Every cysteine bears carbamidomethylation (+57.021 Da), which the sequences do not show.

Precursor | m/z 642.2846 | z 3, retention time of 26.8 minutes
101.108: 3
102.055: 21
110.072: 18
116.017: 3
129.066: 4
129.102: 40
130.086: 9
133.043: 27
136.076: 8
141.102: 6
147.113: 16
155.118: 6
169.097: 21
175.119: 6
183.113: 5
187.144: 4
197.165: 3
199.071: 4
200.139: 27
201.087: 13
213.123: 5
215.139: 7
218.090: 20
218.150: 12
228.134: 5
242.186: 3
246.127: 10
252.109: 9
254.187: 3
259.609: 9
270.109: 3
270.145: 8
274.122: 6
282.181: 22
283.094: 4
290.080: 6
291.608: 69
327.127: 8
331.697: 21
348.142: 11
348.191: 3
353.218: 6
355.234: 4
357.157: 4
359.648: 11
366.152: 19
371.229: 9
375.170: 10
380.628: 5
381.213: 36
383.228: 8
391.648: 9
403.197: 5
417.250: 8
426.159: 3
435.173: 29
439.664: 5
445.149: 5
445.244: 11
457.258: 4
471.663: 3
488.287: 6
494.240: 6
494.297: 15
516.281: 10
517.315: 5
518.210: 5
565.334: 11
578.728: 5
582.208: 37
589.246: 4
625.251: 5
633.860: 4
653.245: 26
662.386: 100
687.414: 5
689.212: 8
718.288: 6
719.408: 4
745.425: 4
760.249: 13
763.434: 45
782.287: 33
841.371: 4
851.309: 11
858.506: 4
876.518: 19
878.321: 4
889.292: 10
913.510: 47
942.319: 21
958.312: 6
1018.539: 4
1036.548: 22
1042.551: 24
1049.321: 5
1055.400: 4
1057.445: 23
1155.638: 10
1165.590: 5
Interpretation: HNNCM[Dioxidation]AECLTPAIYAK (0.90)
Modifications: dioxidation on M5 | Formula: C79H125N23O27S3 | Calculated mass: 1923.8277 Da | Matched intensity: 50% | Backbone bonds with an ion: 13 of 15 | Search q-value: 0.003 | Source protein: Creatine kinase S-type, mitochondrial (CKMT2, P17540) | Residues: 60-75 | Neutral mass: 1923.832 Da
Explained peaks: {"101.108": "K immonium", "102.055": "E immonium", "110.072": "H immonium", "129.102": "y1-H2O", "130.086": "y1-NH3", "133.043": "C(cam) immonium", "136.076": "Y immonium", "147.113": "y1", "200.139": "y2-H2O", "218.150": "y2", "252.109": "b2", "270.145": "TPA internal", "282.181": "PAI internal", "331.697": "y6++", "348.142": "b3-H2O", "348.191": "AIY internal", "357.157": "CLT-H2O internal", "366.152": "b3", "375.170": "CLT internal", "380.628": "b6++", "381.213": "y3", "383.228": "LTPA internal", "445.149": "b7++", "445.244": "PAIY internal", "494.297": "y4", "516.281": "PAIYA internal", "565.334": "y5", "662.386": "y6", "689.212": "b5", "745.425": "y7-H2O", "760.249": "b6", "763.434": "y7", "858.506": "y8-H2O", "876.518": "y8", "889.292": "b7", "1018.539": "y9-H2O", "1036.548": "y9", "1049.321": "b8", "1165.590": "y10"}

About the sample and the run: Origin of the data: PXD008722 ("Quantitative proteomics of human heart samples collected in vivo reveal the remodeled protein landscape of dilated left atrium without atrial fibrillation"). The material is from Homo sapiens. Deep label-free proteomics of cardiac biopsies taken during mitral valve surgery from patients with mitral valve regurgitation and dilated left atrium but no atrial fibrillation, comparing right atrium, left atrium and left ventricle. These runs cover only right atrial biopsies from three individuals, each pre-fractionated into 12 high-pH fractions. Proteolysis was carried out with trypsin. Instrument: Q Exactive, HCD.